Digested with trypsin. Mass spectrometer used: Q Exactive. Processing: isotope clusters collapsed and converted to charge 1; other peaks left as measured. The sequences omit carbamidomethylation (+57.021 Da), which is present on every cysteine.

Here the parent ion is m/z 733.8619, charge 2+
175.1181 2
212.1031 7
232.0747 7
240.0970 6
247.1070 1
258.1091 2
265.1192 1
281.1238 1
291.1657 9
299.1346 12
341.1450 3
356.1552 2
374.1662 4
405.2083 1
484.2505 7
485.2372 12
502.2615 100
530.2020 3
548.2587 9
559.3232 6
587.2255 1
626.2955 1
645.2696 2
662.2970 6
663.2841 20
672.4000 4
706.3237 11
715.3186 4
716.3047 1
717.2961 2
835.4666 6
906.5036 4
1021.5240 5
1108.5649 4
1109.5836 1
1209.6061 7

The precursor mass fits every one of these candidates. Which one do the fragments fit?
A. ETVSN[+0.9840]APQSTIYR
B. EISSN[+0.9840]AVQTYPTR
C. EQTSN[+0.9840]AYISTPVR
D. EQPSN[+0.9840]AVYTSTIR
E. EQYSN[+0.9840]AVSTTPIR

Answer: C, EQTSN[+0.9840]AYISTPVR.

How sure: 99%
Fragment matches:
- y9-H2O^2, 502.2615
- y11, 1209.6061
- y5, 559.3232
- y7, 835.4666
- b2-H2O, 240.0970
- y9, 1021.5240
- y6, 672.4000
- y10, 1108.5649
- y8, 906.5036
- b3-H2O, 341.1450
- b2, 258.1091
- y1, 175.1181